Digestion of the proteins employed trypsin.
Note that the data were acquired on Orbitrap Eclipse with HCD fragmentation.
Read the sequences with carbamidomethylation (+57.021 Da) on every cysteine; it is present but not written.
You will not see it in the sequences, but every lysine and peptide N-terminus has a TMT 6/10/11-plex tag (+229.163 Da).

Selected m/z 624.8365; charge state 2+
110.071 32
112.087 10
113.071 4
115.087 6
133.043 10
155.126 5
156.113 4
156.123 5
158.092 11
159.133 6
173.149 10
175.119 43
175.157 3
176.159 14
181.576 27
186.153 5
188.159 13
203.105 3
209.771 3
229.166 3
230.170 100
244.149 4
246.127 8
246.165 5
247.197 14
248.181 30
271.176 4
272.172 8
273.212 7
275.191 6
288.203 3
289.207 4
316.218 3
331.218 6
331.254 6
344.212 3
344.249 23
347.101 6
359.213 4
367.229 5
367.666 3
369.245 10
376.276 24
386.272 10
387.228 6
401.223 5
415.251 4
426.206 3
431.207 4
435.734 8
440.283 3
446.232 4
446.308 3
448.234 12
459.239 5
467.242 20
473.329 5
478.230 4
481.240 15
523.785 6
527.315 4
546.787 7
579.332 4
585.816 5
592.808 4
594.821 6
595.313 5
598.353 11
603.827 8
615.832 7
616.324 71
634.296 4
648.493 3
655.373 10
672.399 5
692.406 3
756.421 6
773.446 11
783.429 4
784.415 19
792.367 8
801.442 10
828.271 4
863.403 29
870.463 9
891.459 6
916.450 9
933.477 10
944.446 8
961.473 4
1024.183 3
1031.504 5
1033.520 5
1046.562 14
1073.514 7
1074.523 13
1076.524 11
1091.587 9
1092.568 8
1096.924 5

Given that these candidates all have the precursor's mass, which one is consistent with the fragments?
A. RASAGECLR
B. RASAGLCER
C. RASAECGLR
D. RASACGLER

A
b and y ions matched to peaks: 12 for A, 6 for B, 8 for C and 5 for D.

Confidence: very high
Annotated peaks:
112.087  imm. R-NH3
133.043  imm. C(cam)
158.092  y1-NH3
175.119  y1
230.170  tag ion
271.176  y2-NH3
288.203  y2
347.101  internal GEC
386.272  b1
401.223  b6++
431.207  y3-NH3
440.283  b2-NH3
448.234  y3
481.240  b7++
527.315  b3-NH3
598.353  b4-NH3
615.832  parent-H2O++
616.324  parent-NH3++
634.296  y5
655.373  b5-NH3
672.399  b5
773.446  a6
783.429  b6-H2O
784.415  b6-NH3
792.367  y7
801.442  b6
863.403  y8
933.477  a7
944.446  b7-NH3
961.473  b7